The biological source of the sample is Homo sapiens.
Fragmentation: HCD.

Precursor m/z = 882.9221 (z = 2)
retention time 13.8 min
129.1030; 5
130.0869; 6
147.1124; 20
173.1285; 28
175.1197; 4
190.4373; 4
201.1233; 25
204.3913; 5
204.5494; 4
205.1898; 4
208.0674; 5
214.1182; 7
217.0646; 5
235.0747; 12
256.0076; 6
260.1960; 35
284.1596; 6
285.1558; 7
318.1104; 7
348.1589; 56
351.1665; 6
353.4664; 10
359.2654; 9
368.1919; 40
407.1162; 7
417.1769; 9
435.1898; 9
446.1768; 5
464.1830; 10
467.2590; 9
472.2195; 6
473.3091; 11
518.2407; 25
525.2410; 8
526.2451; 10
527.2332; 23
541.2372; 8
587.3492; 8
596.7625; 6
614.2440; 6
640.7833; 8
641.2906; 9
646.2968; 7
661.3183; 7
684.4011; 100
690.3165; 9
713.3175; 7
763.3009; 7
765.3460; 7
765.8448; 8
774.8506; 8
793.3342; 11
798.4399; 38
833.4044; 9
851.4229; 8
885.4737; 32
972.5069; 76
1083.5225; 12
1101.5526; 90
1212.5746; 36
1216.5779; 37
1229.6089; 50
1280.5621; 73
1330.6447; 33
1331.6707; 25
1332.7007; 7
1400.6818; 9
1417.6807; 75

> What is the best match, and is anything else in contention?
SIM[+15.9949]STQESSNPNNVLK
Assignment confidence: firm

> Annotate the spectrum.
y1 147.1124, y2 260.1960, y3 359.2654, y4 473.3091, y5 587.3492, y6 684.4011, y7 798.4399, y8 885.4737, y9 972.5069, y10 1101.5526, y11 1229.6089, y12 1330.6447, y13 1417.6807, b2 201.1233, b3 348.1589, b4 435.1898, b7 793.3342, y1-H2O 129.1030, y1-NH3 130.0869, y10-H2O 1083.5225, y11-NH3 1212.5746, y13-NH3 1400.6818, b3-CH4SO 284.1596, b4-H2O 417.1769, a2 173.1285, a7 765.3460, internal-NV 214.1182, internal-M[+15.9949]S-H2O 217.0646, internal-M[+15.9949]S 235.0747, internal-M[+15.9949]STQ 464.1830

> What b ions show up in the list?
b2, b3, b4 and b7.

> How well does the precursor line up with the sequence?
The computed m/z is 882.9253; the error is therefore -3.6 ppm.

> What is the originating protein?
Phosphoribosylformylglycinamidine synthase (PFAS, O15067), residues 253 to 268.